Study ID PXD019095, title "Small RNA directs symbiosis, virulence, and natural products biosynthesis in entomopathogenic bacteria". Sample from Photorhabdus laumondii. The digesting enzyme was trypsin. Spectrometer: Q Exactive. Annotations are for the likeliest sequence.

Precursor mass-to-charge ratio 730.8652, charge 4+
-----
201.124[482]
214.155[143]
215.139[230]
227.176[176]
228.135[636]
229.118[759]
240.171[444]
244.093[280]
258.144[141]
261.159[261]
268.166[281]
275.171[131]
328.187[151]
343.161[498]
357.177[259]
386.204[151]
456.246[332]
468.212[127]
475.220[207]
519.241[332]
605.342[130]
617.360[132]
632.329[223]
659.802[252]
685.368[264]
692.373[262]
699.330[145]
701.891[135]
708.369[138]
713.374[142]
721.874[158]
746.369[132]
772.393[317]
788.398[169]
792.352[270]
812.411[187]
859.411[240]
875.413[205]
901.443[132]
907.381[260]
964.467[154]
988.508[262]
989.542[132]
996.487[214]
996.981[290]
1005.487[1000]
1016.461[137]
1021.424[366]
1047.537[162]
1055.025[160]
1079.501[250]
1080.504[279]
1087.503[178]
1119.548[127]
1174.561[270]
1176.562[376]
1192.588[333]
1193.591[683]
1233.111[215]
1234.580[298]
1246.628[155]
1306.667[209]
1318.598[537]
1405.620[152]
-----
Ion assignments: 275.171 y2+, 519.241 y4+, 632.329 y5+, 792.352 y6+, 907.381 y7+, 1021.424 y8+, 1318.598 y11+, 659.802 y11++, 1405.620 y12+, 1005.487 y17++, 1055.025 y18++, 1119.548 y19++, 1176.562 y20++, 1233.111 y21++, 229.118 b2+, 328.187 b3+, 456.246 b4+, 812.411 b7+, 258.144 y2-NH3+, 386.204 y3-H2O+, 996.487 y17-H2O++, 996.981 y17-NH3++, 1192.588 b21-H2O++, 201.124 a2+, 228.135 internal VQ, 244.093 internal NE, 343.161 internal DVQ, 357.177 internal INE, 605.342 internal PLKEH, 692.373 internal PLKEHS
First choice: IDVQINEVPLKEHSPSINDC(+57.02)LDEQK
Probability: 99%
PTMs: carbamidomethylation on C20; Calculated monoisotopic mass: 2919.4284 Da; Matched intensity: 56%; Cleavages seen: 15 of 24; Neutral mass: 2919.432 Da; Order not shown by the fragments: I1-D2, P9-H13, P15-I17, D22-E23, Q24-K25